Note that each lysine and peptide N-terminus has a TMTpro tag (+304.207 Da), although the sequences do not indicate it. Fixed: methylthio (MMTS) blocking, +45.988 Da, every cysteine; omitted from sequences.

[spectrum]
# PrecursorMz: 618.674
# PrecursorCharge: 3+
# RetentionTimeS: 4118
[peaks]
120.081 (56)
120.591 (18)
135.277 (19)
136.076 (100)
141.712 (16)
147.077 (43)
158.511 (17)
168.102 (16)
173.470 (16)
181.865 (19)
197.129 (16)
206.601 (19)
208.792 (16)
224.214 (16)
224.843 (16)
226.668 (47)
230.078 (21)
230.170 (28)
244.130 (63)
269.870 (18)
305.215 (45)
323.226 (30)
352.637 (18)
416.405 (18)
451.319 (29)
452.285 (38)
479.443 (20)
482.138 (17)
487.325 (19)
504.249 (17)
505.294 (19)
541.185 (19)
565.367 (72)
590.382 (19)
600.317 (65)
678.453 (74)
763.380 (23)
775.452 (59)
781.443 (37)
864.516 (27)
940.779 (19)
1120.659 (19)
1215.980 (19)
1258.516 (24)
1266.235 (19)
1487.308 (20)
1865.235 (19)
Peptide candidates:
- FLLADNLYCK: 99%
Mods: only the fixed ones | Theoretical neutral mass: 1853.0076 Da | Bond coverage: 7 of 9 | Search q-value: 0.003 | Protein: Prefoldin subunit 3 (VBP1, P61758) | Residues: 105-114 | Taxon: Homo sapiens | Observed mass: 1853.000 Da
Peak labels: 120.081 is F immonium, 136.076 is Y immonium, 305.215 is tag ion, 451.319 is y1, 452.285 is b1, 565.367 is b2, 600.317 is y2, 678.453 is b3, 763.380 is y3, 864.516 is b5

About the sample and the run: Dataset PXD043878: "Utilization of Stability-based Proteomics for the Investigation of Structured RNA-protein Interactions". Sample: Homo sapiens. The sample: strain: LNCaP; material: nuclear lysate. Digested with trypsin. For these measurements the instrument was Orbitrap Exploris 480 and fragmentation was done by HCD.